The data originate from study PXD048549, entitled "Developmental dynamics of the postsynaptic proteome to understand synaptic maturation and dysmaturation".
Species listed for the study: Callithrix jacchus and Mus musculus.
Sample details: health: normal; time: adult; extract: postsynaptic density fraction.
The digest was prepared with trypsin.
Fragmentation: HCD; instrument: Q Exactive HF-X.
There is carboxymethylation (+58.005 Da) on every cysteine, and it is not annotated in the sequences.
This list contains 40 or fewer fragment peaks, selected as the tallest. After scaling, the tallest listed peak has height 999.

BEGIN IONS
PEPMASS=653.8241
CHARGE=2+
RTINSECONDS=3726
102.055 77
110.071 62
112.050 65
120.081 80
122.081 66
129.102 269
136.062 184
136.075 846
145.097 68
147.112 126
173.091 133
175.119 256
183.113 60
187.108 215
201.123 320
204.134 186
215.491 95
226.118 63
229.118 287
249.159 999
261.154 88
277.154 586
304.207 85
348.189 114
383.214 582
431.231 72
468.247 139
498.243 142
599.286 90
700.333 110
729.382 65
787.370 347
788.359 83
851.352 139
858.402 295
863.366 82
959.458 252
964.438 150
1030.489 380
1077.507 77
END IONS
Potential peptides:
* YLATASTTDHAR, 0.99
Chemical formula: C55H87N17O20
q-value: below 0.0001
Protein's organism: Callithrix jacchus
Order not fixed by the main ion series: Y1-L2, H10-A11
Identified fragments:
175.119 y_1
383.214 y_3
498.243 y_4
599.286 y_5
700.333 y_6
787.370 y_7
858.402 y_8
959.458 y_9
1030.489 y_10
277.154 b_2
348.189 b_3
431.231 b_4-H2O
249.159 a_2
145.097 internal AT-CO
173.091 internal AT
110.071 H immonium
136.075 Y immonium